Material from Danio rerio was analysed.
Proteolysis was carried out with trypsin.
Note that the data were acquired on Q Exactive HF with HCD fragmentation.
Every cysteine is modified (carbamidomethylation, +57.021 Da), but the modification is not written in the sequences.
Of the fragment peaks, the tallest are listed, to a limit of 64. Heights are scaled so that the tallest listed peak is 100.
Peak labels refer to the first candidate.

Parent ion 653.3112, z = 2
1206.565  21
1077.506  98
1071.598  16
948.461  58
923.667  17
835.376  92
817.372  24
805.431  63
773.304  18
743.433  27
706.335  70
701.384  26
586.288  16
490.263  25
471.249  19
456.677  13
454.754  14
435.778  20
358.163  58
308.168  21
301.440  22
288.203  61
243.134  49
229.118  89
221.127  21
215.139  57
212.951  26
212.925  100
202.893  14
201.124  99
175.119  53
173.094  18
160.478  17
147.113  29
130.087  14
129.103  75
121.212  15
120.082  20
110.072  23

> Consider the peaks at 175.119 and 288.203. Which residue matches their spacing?
The two peaks differ by 113.084; this matches leucine or isoleucine (L/I), residue mass 113.084.

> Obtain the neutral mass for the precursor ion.
Neutral mass: 1304.608 Da; formula: (m/z − 1.00728) × 2.

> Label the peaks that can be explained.
y1+: 175.119
y2+: 288.203
y4+: 490.263
y6+: 706.335
y7+: 835.376
y8+: 948.461
y9+: 1077.506
y10+: 1206.565
b2+: 229.118
b3+: 358.163
b4+: 471.249
y7-H2O+: 817.372
a2+: 201.124
int EL-CO: 215.139
int EL: 243.134

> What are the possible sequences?
1. VEELESESDLR (confidence 0.99)

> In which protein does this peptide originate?
Midasin (mdn1, A0A8M1RP38), residues 888 to 898.

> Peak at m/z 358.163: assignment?
It is b3+ at m/z 358.163: the first 3 residues (VEE), charge 1+.

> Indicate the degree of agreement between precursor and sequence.
From the calculated m/z, 653.3121, an error of -1.3 ppm follows.